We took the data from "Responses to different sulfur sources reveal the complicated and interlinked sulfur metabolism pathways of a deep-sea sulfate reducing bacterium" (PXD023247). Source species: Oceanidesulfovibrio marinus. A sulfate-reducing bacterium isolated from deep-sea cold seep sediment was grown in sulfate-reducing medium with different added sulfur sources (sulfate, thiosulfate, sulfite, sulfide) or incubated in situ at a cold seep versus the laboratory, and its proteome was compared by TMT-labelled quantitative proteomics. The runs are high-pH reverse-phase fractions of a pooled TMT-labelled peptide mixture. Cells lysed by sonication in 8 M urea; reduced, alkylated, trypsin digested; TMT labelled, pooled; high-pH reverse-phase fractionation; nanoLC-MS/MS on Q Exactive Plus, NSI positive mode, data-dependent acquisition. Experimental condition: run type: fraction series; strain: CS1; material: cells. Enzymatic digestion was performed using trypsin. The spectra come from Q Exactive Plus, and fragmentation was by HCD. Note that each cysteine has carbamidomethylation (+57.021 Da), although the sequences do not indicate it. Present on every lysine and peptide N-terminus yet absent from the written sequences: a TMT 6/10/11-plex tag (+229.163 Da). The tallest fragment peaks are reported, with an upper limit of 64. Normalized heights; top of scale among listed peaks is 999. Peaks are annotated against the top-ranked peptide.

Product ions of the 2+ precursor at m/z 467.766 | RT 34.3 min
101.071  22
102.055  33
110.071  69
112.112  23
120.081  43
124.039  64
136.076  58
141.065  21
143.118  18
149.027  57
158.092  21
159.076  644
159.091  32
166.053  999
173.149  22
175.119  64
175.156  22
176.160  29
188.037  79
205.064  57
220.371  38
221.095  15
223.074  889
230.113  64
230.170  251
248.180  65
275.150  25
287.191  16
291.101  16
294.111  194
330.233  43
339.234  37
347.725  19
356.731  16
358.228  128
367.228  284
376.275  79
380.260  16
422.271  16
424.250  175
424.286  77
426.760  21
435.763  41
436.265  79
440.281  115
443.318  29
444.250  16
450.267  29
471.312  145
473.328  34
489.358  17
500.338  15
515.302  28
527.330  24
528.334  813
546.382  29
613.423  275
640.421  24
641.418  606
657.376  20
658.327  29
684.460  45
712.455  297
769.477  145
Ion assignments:
* 166.053 = y1
* 223.074 = y2
* 294.111 = y3
* 287.191 = b1
* 358.228 = b2
* 471.312 = b3
* 528.334 = b4
* 641.418 = b5
* 712.455 = b6
* 769.477 = b7
* 102.055 = y1-CH4SO
* 159.076 = y2-CH4SO
* 205.064 = y2-H2O
* 230.113 = y3-CH4SO
* 330.233 = a2
* 443.318 = a3
* 500.338 = a4
* 613.423 = a5
* 684.460 = a6
* 435.763 = p-CH4SO 2+
* 230.170 = cleaved tag
Interpretation: GALGIAGM(ox)
Posterior probability: 99%
Next best: none in contention
PTMs: oxidation on M8
Calculated mass: 933.5156 Da
Explained intensity: 74%
Backbone bonds with an ion: 7 of 7
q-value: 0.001
From protein: Uncharacterized protein (E8L03_08700, A0ABX6NEH1)
Organism: Oceanidesulfovibrio marinus
Peptide ends: one end was not made by the enzyme